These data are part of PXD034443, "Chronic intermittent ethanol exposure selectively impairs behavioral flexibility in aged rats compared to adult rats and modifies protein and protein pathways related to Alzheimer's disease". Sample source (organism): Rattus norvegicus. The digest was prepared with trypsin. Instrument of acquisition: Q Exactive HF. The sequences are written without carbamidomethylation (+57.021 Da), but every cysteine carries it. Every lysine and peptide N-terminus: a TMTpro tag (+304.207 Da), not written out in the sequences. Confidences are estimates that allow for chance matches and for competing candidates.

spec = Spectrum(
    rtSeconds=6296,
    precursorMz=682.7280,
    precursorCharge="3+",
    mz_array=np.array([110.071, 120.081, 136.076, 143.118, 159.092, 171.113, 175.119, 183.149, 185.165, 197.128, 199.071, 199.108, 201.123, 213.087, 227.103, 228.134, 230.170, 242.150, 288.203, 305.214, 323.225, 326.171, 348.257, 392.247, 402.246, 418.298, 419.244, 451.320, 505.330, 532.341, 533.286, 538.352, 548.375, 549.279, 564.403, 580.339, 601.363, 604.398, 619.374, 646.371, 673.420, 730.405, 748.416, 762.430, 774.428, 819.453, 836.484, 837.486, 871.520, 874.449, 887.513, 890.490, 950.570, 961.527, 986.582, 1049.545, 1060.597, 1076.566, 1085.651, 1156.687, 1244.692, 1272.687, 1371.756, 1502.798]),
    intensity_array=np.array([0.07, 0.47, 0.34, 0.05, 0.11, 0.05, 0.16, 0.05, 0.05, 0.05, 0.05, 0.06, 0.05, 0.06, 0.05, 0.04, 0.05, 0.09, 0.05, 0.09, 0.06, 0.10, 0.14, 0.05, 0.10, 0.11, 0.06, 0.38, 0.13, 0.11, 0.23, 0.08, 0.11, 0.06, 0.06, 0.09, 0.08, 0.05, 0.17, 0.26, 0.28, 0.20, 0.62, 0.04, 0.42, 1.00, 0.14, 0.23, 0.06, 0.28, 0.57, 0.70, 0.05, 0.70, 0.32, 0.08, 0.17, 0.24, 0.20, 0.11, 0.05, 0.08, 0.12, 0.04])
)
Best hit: LNSEAAAVVLQLMNIR
Probability: 99%
Modified residues: only the fixed ones
Explained intensity: 59%
Bond coverage: 15 of 15
Protein's organism: Rattus norvegicus
Stretches of unproven order: none
Peak annotations: 143.118 (internal AV-CO), 171.113 (internal AV), 175.119 (y1), 228.134 (internal NI), 242.150 (internal LQ), 288.203 (y2), 305.214 (tag ion), 402.246 (y3), 418.298 (b1), 532.341 (b2), 533.286 (y4), 601.363 (b3-H2O), 619.374 (b3), 646.371 (y5), 730.405 (b4-H2O), 748.416 (b4), 774.428 (y6), 819.453 (b5), 887.513 (y7), 890.490 (b6), 961.527 (b7), 986.582 (y8), 1060.597 (b8), 1085.651 (y9), 1156.687 (y10)